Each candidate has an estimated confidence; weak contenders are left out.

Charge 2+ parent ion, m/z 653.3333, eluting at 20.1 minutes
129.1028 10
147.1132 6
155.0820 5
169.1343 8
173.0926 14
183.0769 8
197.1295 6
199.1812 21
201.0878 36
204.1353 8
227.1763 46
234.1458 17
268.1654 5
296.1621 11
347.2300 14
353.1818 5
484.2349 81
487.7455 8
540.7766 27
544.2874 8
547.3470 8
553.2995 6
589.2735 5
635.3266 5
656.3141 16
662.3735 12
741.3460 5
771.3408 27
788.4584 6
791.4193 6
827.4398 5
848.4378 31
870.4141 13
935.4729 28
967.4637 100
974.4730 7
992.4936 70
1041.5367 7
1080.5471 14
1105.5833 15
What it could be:
- EALGSGEDSIISK | 99%
Mass error: +4.6 ppm
Backbone bonds with an ion: 10 of 12
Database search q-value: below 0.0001
Protein match: Methyl-accepting chemotaxis protein, putative (DVU_2309, Q729P1)
Taxon: Nitratidesulfovibrio vulgaris
Observed mass: 1304.652 Da
Fragment assignments:
129.1028	y1-H2O
147.1132	y1
173.0926	a2
183.0769	b2-H2O
201.0878	b2
234.1458	y2
296.1621	b3-H2O
347.2300	y3
353.1818	b4-H2O
487.7455	y10-H2O 2+
544.2874	y11-H2O 2+
547.3470	y5
662.3735	y6
791.4193	y7
848.4378	y8
935.4729	y9
992.4936	y10
1105.5833	y11
Likely interfering peptide: ILLPVDGSEHAR/2 at m/z 653.86, with b2 227.1763, y6 656.3141, y7 771.3408, y8 870.4141, y9 967.4637, y10 1080.5471

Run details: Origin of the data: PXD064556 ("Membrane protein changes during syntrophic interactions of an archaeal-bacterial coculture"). Species listed for the study: Nitratidesulfovibrio vulgaris str. Hildenborough and Methanococcus maripaludis S2. Experimental condition: material: whole cells; medium: CCMA medium, anaerobic, 37 °C; time: stationary phase. Cleavage enzyme: trypsin. Fragmentation by HCD; spectra measured on Orbitrap Exploris 480.